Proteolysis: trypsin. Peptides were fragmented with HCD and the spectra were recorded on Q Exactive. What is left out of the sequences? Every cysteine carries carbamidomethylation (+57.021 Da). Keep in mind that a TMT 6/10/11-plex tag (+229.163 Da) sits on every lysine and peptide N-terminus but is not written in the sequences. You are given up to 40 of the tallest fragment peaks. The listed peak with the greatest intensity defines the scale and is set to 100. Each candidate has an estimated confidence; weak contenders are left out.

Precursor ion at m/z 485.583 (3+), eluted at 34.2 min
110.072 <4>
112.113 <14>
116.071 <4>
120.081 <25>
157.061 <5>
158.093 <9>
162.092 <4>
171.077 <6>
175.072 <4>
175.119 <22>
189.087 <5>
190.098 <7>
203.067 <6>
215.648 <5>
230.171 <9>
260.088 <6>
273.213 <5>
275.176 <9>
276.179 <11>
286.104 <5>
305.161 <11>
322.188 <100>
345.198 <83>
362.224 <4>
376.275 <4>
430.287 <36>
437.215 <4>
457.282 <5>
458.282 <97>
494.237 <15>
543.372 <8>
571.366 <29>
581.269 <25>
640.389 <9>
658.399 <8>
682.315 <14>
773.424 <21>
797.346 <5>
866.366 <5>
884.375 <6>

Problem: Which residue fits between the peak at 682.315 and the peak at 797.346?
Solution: A residue mass of 115.027, that of aspartate (D), matches the observed gap of 115.031.

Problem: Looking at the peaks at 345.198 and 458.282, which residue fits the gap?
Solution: Observed difference: 113.084. Matching residue: leucine or isoleucine (L/I). Residue mass: 113.084.

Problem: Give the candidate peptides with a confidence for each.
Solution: DIISDTSGDFR
Reliability: very strong, 99%
Competing matches: none in contention

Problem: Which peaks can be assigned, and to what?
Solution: y1 175.119 | y2 322.188 | y3 437.215 | y4 494.237 | y5 581.269 | y6 682.315 | y7 797.346 | y8 884.375 | b1 345.198 | b2 458.282 | b3 571.366 | b4 658.399 | b5 773.424 | y1-NH3 158.093 | y2-NH3 305.161 | y8-H2O 866.366 | b4-H2O 640.389 | a2 430.287 | a3 543.372 | int(TS-H2O) 171.077 | int(SD-CO) 175.072 | int(TS) 189.087 | int(SD) 203.067 | int(SGD) 260.088 | F immonium 120.081 | whole tag 230.171